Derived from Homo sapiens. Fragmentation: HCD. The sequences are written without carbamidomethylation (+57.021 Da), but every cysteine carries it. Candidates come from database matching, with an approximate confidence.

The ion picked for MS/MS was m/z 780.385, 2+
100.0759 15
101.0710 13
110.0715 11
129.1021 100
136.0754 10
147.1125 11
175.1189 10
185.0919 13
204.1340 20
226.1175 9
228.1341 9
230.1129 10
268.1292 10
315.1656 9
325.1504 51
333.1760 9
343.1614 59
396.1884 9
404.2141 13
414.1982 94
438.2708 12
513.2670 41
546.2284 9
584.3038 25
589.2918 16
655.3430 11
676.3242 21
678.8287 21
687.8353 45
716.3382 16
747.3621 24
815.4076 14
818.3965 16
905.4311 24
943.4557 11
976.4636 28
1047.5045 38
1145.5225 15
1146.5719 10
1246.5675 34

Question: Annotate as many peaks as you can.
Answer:
ion	m/z
y(1)	147.1125
y(2)	204.1340
y(3)	333.1760
y(4)	404.2141
y(6)	589.2918
y(7)	676.3242
y(8)	747.3621
y(9)	818.3965
y(10)	905.4311
y(11)	976.4636
y(12)	1047.5045
y(13)	1146.5719
b(2)	185.0919
b(4)	343.1614
b(5)	414.1982
b(6)	513.2670
b(7)	584.3038
b(8)	655.3430
y(1)-H2O	129.1021
y(3)-H2O	315.1656
b(3)-H2O	268.1292
b(4)-H2O	325.1504
b(5)-H2O	396.1884
internal-GAV	228.1341
internal-ATG	230.1129
Q immonium	101.0710

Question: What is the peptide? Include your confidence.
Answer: (ac)-AATGAVAASAASGQAEGK
P(correct): 99%

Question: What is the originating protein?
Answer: SAFB-like transcription modulator (SLTM, Q9NWH9), residues 3 to 20.

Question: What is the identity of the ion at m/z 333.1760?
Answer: Identity of m/z 333.1760: y(3) - the last 3 residues (EGK), charge 1+.

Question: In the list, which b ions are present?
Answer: b2, b4, b5, b6, b7 and b8.